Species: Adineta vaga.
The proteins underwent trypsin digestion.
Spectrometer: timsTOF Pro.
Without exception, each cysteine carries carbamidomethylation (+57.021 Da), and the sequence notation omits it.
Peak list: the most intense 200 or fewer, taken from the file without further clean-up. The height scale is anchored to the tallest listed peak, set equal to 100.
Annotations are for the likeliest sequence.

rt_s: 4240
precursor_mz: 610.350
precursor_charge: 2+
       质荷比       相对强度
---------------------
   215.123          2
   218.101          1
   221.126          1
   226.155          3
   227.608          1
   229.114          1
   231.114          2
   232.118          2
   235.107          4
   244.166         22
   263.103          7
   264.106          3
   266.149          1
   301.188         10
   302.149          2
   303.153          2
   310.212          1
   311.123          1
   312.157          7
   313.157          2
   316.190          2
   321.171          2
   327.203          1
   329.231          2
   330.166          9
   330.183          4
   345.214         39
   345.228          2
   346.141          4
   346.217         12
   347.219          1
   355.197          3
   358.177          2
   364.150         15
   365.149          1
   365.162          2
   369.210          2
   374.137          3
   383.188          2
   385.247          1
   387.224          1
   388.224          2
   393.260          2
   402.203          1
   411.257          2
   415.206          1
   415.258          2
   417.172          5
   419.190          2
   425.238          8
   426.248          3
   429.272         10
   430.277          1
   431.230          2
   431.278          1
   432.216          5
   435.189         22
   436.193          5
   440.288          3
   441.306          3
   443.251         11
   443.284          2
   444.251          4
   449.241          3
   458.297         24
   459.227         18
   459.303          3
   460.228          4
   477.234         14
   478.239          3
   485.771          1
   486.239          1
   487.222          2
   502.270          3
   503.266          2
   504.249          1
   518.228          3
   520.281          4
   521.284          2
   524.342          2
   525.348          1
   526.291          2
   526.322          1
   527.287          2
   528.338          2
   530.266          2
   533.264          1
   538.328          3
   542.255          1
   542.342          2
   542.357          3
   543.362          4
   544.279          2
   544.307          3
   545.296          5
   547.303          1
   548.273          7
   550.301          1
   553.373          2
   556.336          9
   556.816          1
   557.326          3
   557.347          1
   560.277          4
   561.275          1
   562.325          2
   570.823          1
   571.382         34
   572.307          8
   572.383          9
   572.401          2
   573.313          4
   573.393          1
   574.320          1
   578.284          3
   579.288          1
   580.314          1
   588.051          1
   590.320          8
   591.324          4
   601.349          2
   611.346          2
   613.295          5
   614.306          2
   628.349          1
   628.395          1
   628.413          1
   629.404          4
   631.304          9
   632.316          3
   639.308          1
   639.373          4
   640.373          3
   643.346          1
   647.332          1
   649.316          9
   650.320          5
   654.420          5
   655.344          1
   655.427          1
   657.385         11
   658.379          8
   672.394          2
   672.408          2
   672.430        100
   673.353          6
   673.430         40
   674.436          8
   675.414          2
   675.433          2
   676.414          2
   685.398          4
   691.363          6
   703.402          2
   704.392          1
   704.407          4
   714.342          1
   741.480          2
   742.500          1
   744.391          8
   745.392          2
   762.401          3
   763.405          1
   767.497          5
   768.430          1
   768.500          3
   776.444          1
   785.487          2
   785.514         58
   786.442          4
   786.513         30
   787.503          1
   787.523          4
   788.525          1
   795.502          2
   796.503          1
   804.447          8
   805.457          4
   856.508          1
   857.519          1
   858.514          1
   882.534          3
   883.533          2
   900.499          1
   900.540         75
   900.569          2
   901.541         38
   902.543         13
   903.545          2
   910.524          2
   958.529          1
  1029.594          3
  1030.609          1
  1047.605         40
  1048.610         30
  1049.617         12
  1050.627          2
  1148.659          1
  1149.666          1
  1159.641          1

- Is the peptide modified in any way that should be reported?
  Modifications to report: none.

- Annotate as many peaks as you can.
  [(244.166, "y2"), (345.214, "y3"), (458.297, "y4"), (571.382, "y5"), (672.430, "y6"), (785.514, "y7"), (393.260, "y7++"), (900.540, "y8"), (1047.605, "y9"), (1148.659, "y10"), (435.189, "b4"), (548.273, "b5"), (649.316, "b6"), (762.401, "b7"), (226.155, "y2-H2O"), (327.203, "y3-H2O"), (440.288, "y4-H2O"), (553.373, "y5-H2O"), (654.420, "y6-H2O"), (767.497, "y7-H2O"), (882.534, "y8-H2O"), (1029.594, "y9-H2O"), (302.149, "b3-H2O"), (530.266, "b5-H2O"), (631.304, "b6-H2O"), (744.391, "b7-H2O"), (958.529, "b9-H2O"), (520.281, "a5"), (601.349, "precursor-H2O++"), (235.107, "int. FD-CO"), (263.103, "int. FD"), (312.157, "int. DIT-H2O"), (330.166, "int. DIT"), (346.141, "int. TFD-H2O"), (364.150, "int. TFD"), (429.272, "int. TLIT"), (441.306, "int. ITLI"), (443.251, "int. DITL"), (477.234, "int. TFDI"), (264.106, "int. FD isotope"), (313.157, "int. DIT-H2O isotope"), (346.217, "y3 isotope"), (347.219, "y3 2nd isotope"), (430.277, "int. TLIT isotope"), (436.193, "b4 isotope"), (444.251, "int. DITL isotope"), (459.303, "y4 isotope"), (478.239, "int. TFDI isotope"), (521.284, "a5 isotope"), (572.383, "y5 isotope"), (650.320, "b6 isotope"), (655.427, "y6-H2O isotope"), (673.430, "y6 isotope"), (674.436, "y6 2nd isotope"), (675.433, "y6 3rd isotope"), (745.392, "b7-H2O isotope"), (763.405, "b7 isotope"), (768.500, "y7-H2O isotope"), (786.513, "y7 isotope"), (787.523, "y7 2nd isotope"), (788.525, "y7 3rd isotope"), (883.533, "y8-H2O isotope"), (901.541, "y8 isotope"), (902.543, "y8 2nd isotope"), (903.545, "y8 3rd isotope"), (1048.610, "y9 isotope"), (1049.617, "y9 2nd isotope"), (1050.627, "y9 3rd isotope"), (1149.666, "y10 isotope")]

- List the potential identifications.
  ATFDITLITPK [0.99]